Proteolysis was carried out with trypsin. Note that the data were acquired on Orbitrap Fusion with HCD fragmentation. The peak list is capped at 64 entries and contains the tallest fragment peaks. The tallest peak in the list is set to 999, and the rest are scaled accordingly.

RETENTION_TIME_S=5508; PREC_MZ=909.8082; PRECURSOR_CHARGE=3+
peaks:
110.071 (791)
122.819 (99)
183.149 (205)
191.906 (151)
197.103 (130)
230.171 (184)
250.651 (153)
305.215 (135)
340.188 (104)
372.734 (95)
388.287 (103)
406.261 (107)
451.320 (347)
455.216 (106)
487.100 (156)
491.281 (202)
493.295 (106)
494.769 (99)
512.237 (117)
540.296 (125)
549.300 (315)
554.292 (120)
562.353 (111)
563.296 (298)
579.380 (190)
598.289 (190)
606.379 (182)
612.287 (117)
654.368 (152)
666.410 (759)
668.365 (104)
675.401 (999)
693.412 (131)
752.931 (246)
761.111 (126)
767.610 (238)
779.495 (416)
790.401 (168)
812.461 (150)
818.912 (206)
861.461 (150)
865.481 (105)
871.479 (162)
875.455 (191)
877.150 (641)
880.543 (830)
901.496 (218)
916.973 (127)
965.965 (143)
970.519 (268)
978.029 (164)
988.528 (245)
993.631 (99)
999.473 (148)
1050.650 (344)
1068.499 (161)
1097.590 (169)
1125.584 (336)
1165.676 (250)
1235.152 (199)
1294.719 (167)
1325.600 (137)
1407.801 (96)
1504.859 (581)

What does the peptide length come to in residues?
19 residues.

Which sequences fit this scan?
[TMTpro]-TSLS[Phospho]PESHPIEDGITLSQK[TMTpro] (0.99)

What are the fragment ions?
H immonium 110.071
whole tag 305.215
PIE internal 340.188
b1 406.261
y1 451.320
PIED internal 455.216
b2 493.295
PIEDG internal 512.237
y2-NH3 562.353
b8-H3PO4^2 563.296
y2 579.380
b3 606.379
b8^2 612.287
y3 666.410
b10-H3PO4^2 668.365
b4-H3PO4 675.401
y11^2 752.931
y4 779.495
b12-H3PO4^2 790.401
y12-H2O^2 812.461
b13-H3PO4^2 818.912
b14-H3PO4^2 875.455
prec-H3PO4^3 877.150
y5 880.543
b6-H3PO4 901.496
b15-H2O^2 965.965
y15^2 978.029
b7-H3PO4 988.528
y6 993.631
b6 999.473
y7 1050.650
b7-H2O 1068.499
b8-H3PO4 1125.584
y8 1165.676
y9 1294.719
y10 1407.801
y11 1504.859

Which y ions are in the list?
y1, y2, y3, y4, y5, y6, y7, y8, y9, y10, y11 and y15.

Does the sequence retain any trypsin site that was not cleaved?
No site was missed.